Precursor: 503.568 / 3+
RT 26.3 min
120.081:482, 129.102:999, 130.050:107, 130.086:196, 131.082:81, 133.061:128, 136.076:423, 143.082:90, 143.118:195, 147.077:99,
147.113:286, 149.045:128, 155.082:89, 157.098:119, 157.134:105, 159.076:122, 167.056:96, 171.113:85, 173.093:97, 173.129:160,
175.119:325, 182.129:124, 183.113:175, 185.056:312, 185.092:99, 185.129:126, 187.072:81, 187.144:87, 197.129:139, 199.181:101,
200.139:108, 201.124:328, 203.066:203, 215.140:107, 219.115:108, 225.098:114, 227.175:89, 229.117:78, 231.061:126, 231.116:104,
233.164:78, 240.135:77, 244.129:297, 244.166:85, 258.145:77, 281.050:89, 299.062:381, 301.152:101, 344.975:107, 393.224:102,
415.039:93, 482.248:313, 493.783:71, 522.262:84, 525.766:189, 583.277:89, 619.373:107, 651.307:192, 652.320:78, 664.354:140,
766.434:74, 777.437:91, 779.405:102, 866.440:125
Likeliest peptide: DDLDSPSKEEAFR - confident, 99%
Mods: none
Bonds covered: 10 of 12
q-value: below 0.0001
Protein match: Oxygen-dependent coproporphyrinogen-III oxidase, mitochondrial (Cpox, P36552)
Specificity: one end was not made by the enzyme
Residues whose order the peaks leave open: A11-F12
What each peak is: [(120.081, "Imm-F"), (175.119, "y1"), (203.066, "a2"), (231.061, "b2"), (393.224, "y3"), (482.248, "y8(2+)"), (522.262, "y4"), (525.766, "y9(2+)"), (583.277, "y10(2+)"), (651.307, "y5"), (779.405, "y6"), (866.440, "y7")]

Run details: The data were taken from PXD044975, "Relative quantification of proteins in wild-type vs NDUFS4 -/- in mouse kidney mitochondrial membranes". Source species: Mus musculus. Recorded for this sample: material: kidney mitochondrial membranes; genotype: wild type; health: healthy; time: age 4-5 weeks. The enzyme used for digestion was trypsin. The fragmentation method was HCD, and the measurements were made on Q Exactive HF.